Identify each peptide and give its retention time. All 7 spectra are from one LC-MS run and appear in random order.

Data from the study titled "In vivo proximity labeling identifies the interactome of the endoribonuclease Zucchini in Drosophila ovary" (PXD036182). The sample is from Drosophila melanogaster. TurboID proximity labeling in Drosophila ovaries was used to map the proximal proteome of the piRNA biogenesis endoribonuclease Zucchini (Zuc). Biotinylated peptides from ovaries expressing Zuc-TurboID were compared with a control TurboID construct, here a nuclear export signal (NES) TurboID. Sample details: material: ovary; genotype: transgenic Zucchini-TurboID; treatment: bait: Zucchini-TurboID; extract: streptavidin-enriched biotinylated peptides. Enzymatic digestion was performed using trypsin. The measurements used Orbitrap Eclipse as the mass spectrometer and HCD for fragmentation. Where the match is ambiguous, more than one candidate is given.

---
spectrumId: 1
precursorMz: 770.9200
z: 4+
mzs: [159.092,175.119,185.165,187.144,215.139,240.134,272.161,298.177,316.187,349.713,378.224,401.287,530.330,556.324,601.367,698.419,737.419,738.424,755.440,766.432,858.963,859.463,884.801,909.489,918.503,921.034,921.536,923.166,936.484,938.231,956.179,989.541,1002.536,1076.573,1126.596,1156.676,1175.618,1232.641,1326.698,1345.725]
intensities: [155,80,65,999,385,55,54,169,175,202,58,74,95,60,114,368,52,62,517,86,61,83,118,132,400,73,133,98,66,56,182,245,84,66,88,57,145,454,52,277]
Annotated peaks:
159.09	Imm-W
175.12	y1
187.14	a2
215.14	b2
272.16	internal-TLG
298.18	b3-H2O
316.19	b3
349.71	y6^2+
378.22	y7^2+
401.29	y3
530.33	y4
601.37	y5
698.42	y6
737.42	y13^2+
755.44	y7
858.96	y15^2+
859.46	b17-H2O^2+
884.80	y25^3+
909.49	y16^2+
918.50	y8
956.18	y27^3+
989.54	y9
1002.54	y18^2+
1126.60	y20^2+
1175.62	y10
1232.64	y11
1326.70	y25^2+
1345.73	y12
Peptide: TITLGSAGKTFSVTGWKIGWAYGPAELIR (prob. 99%)
Recorded at 66.4 min

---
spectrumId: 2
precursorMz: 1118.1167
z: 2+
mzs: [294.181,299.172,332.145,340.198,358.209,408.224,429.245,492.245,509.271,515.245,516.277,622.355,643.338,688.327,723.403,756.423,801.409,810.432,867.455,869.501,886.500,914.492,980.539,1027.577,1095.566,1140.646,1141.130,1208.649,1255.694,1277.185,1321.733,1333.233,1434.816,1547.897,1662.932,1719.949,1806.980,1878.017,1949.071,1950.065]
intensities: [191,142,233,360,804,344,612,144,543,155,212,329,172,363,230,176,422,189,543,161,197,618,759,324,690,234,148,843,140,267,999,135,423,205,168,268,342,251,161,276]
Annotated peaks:
294.18	y2
340.20	b4-H2O
358.21	b4
408.22	y3
429.25	b5
492.25	y4-NH3
509.27	y4
516.28	b6
622.36	y5
688.33	b8
723.40	y6
801.41	b9
810.43	y7
867.46	y8
886.50	a10
914.49	b10
980.54	y9
1027.58	b11
1095.57	y10
1208.65	y11
1255.69	b13
1321.73	y12
1434.82	y13
1547.90	y14
1662.93	y15
1719.95	y16
1806.98	y17
1878.02	y18
1949.07	y19
1950.07	y19 isotope
Peptide: SAKAASGDLIIIDLGSTLTNFK (prob. 99%)
Recorded at 73.4 min

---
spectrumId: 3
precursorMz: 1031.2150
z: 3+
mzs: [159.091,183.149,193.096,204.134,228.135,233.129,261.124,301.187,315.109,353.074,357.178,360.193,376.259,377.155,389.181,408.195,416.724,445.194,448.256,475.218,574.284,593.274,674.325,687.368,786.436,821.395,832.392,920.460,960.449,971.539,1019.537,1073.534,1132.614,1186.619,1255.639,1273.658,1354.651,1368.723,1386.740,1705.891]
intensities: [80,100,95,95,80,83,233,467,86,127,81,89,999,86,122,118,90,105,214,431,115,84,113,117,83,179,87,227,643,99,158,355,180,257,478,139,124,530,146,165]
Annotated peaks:
204.13	y2
233.13	internal-PY-CO
261.12	internal-PY
301.19	y3
360.19	internal-PYV
377.16	b3
448.26	y4
475.22	internal-PYVD
574.28	internal-PYVDV
674.33	b6
687.37	internal-PYVDVL
821.40	y7
832.39	b8
920.46	y8
960.45	b9
1019.54	y9
1073.53	b10
1132.61	y10
1186.62	b11
1255.64	b12-H2O
1273.66	b12
1368.72	b13-H2O
1386.74	b13
1705.89	y15
Peptide: [-17.0265]-QQHPSLSAQLLSIPYVDVLVVNMQFPGK (prob. 99%)
Recorded at 92.7 min

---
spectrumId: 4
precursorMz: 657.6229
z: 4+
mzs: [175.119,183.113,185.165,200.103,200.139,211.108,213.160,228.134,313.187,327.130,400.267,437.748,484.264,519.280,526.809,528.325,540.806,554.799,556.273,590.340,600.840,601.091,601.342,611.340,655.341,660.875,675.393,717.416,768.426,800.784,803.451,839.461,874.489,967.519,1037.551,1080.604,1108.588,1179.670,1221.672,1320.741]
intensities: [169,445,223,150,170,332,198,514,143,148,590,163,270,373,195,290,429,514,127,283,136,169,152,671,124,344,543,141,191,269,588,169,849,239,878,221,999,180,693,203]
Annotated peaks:
175.12	y1
185.17	internal-VL-CO
200.10	internal-AQ
200.14	a2
211.11	b2-NH3
213.16	internal-VL
228.13	b2
313.19	internal-LAQ
327.13	internal-PND
400.27	y3
437.75	y7^2+
519.28	y8^2+
528.33	y4
554.80	y9^2+
556.27	internal-PNDTK
600.84	y21^4+
601.09	y21^4+ isotope
601.34	y21^4+ 2nd isotope
611.34	y10^2+
655.34	internal-PNDTKV
660.88	y11^2+
675.39	y5
717.42	y12^2+
768.43	y20^3+
800.78	y21^3+
803.45	y6
874.49	y7
1037.55	y8
1108.59	y9
1221.67	y10
1320.74	y11
Peptide: LNPNDTKVLAQLVIAYAQFQPKR (prob. 99%)
Recorded at 66.5 min

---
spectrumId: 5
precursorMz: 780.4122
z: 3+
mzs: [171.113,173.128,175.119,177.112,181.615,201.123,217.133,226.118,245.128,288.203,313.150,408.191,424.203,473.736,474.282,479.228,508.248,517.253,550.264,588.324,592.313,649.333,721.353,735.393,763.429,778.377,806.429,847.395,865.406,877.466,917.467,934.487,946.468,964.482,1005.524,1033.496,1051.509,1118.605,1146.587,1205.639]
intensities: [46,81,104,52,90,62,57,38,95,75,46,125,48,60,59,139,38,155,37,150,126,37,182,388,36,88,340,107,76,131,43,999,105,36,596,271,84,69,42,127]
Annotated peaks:
171.11	b2
173.13	internal-SI-CO
175.12	y1
201.12	internal-SI
217.13	internal-PF-CO
245.13	internal-PF
288.20	y2
408.19	internal-PFY
474.28	y3
479.23	internal-PFYA
588.32	y4
592.31	internal-PFYAL
649.33	b6
721.35	internal-PFYALE
735.39	y5
806.43	y6
877.47	y7
917.47	y8-NH3
934.49	y8
1005.52	y9
1118.61	y10
1205.64	y11
Peptide: AVPFYALEGSVSIAGAAFNWLR (prob. 98%)
Recorded at 92.2 min

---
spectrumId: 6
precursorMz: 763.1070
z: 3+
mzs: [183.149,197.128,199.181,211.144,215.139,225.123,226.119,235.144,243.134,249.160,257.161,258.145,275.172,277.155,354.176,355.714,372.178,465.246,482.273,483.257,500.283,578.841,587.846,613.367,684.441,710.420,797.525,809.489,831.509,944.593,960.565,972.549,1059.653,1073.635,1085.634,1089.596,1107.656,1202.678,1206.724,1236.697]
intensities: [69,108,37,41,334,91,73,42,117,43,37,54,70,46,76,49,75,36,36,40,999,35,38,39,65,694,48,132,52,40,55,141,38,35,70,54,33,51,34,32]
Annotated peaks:
183.15	internal-PI-CO
197.13	internal-VP
211.14	internal-PI
215.14	a2
225.12	b2-H2O
226.12	internal-PQ
243.13	b2
249.16	internal-IY-CO
257.16	y2-H2O
258.15	y2-NH3
275.17	y2
277.16	internal-IY
354.18	internal-PQQ
355.71	y6^2+
372.18	b3
482.27	y4-H2O
483.26	y4-NH3
500.28	y4
613.37	y5
710.42	y6
809.49	y7
972.55	y8
1085.63	y9
1089.60	b10
1202.68	b11
Peptide: EIEFGSKKAVIIYVPIPQQK (prob. 99%)
Recorded at 43.3 min

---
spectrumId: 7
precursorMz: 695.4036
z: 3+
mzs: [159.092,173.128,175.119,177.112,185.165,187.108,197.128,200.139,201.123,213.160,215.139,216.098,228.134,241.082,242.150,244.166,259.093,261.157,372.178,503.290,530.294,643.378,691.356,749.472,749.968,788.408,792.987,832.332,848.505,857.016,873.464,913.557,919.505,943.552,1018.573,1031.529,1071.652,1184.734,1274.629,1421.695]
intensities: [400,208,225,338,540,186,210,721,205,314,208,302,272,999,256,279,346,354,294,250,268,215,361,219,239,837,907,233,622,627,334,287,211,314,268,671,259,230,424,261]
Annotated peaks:
241.08	b2-H2O
259.09	b2
261.16	y2
372.18	b3
749.47	y13^2+
749.97	y13^2+ isotope
792.99	y14^2+
848.51	y15-NH3^2+
857.02	y15^2+
913.56	y16^2+
943.55	y8
1071.65	y9
1184.73	y10
Peptide: [+42.0106]-SELQSSLLLKKQLAELNK (prob. 99%)
Recorded at 43.5 min